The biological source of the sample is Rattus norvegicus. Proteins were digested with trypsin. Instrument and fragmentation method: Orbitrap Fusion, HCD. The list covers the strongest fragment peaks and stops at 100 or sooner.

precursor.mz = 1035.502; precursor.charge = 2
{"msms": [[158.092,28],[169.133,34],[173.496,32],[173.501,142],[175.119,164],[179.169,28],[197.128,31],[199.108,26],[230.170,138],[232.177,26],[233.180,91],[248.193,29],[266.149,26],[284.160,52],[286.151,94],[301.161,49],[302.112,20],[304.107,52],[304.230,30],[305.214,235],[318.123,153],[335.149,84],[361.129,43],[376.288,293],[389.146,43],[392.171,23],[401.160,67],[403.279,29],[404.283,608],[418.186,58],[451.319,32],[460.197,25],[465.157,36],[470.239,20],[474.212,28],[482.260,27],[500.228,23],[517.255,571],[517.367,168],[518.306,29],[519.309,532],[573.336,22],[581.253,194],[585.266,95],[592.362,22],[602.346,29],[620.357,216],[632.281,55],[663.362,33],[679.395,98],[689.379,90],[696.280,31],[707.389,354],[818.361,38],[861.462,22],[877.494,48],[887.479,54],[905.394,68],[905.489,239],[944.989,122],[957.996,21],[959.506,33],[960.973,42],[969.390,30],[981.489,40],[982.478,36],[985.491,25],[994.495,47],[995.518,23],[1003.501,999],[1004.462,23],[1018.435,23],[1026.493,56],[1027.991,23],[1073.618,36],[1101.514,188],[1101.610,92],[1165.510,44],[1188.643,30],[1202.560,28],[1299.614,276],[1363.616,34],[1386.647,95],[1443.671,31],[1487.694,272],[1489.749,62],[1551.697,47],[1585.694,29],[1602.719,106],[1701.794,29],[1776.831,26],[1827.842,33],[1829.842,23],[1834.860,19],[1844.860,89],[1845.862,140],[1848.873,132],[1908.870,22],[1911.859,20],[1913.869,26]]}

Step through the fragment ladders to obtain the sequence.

The neutral mass calculated from the precursor m/z 1035.502 and charge 2+ is 2068.989 Da.

y ladder as read from the C-terminus, with water plus a proton (19.018) as the base:
y1 175.119: +156.101 = R
y2 335.149: +160.030 = C(+57.02)
y4 581.253: +246.104 = a gap that fits M(+15.99) + V (order open)
y5 696.280: +115.027 = D
y7 969.390: +273.110 = a gap that fits C(+57.02) + L/I, or S + W (order open)
y9 1165.510: +196.120 = a gap that fits P + V (order open)
y11 1363.616: +198.106 = a gap that fits P + T (order open)
y13 1551.697: +188.081 = a gap that fits G + M, or S + T (order open)
Difference between MH+ and the last y ion: 518.30 = a gap that fits D + V, after taking off the terminal +304.21 (order open)

The b ions, taken from the N-terminus, build up from a proton (1.007):
b1 404.283: +403.276 = V with the terminal +304.21
b2 519.309: +115.026 = D
b3 620.357: +101.048 = T
b4 707.389: +87.032 = S
b6 905.489: +198.100 = a gap that fits P + T (order open)
b8 1101.610: +196.121 = a gap that fits P + V (order open)
b9 1188.643: +87.033 = S
b11 1489.749: +301.106 = a gap that fits D + W (order open)

Joining the ladders at b 1188.643 and y 696.280: 186.08 = W

Sequence with mass gaps: (tmtpro)-VDTS(198.100 Da)(196.121 Da)SWD(246.104 Da)C(cam)R.

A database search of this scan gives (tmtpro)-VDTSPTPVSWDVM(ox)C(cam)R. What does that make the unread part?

PT weighs 198.100, for the gap of 198.100.
PV weighs 196.121, for the gap of 196.121.
VM(ox) weighs 246.104, for the gap of 246.104.
Its calculated mass is 2068.988 Da, and the precursor gives 2068.989.

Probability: 99%
Peak assignments:
* 158.092 = y1-NH3
* 175.119 = y1
* 266.149 = int PVS-H2O
* 284.160 = int PVS
* 305.214 = whole tag
* 318.123 = y2-NH3
* 335.149 = y2
* 376.288 = a1
* 389.146 = int SWD
* 404.283 = b1
* 418.186 = y3-CH4SO
* 465.157 = y3-NH3
* 470.239 = int PVSW
* 482.260 = int PTPVS
* 517.255 = y4-CH4SO
* 519.309 = b2
* 581.253 = y4
* 585.266 = int PVSWD
* 592.362 = a3
* 602.346 = b3-H2O
* 620.357 = b3
* 632.281 = y5-CH4SO
* 679.395 = a4
* 689.379 = b4-H2O
* 696.280 = y5
* 707.389 = b4
* 818.361 = y6-CH4SO
* 877.494 = a6
* 887.479 = b6-H2O
* 905.394 = y7-CH4SO
* 905.489 = b6
* 969.390 = y7
* 1003.501 = p-CH4SO++
* 1004.462 = y8-CH4SO
* 1026.493 = p-H2O++
* 1073.618 = a8
* 1101.514 = y9-CH4SO
* 1101.610 = b8
* 1165.510 = y9
* 1188.643 = b9
* 1202.560 = y10-CH4SO
* 1299.614 = y11-CH4SO
* 1363.616 = y11
* 1386.647 = y12-CH4SO
* 1487.694 = y13-CH4SO
* 1489.749 = b11
* 1551.697 = y13
* 1602.719 = y14-CH4SO